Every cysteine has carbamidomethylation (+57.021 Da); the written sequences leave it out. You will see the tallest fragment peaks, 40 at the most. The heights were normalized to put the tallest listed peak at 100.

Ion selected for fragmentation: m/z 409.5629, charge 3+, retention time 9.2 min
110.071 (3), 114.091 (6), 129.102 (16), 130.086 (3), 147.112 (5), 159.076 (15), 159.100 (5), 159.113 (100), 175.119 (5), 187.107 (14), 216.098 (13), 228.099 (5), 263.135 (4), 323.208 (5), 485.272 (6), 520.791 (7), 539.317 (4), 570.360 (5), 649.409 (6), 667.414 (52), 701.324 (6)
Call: SVASSQPPKPTK
Probability: 0.90
Close rivals: none
Monoisotopic mass: 1225.6667 Da
Explained intensity: 86%
Organism: Canis lupus
Marked peaks: 129.10 y1-H2O, 130.09 y1-NH3, 147.11 y1, 159.08 int AS, 159.11 a2, 187.11 b2, 216.10 int SQ, 323.21 int PPK, 485.27 y9 2+, 520.79 y10 2+, 570.36 y5, 649.41 y6-H2O, 667.41 y6

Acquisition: The origin of the sample is Canis lupus familiaris. Recorded for this sample: strain: MDCK; material: small extracellular vesicles (100,000 g pellet) from conditioned medium; medium: culture medium without fetal bovine serum. Digestion was done with trypsin. Source instrument: Q Exactive.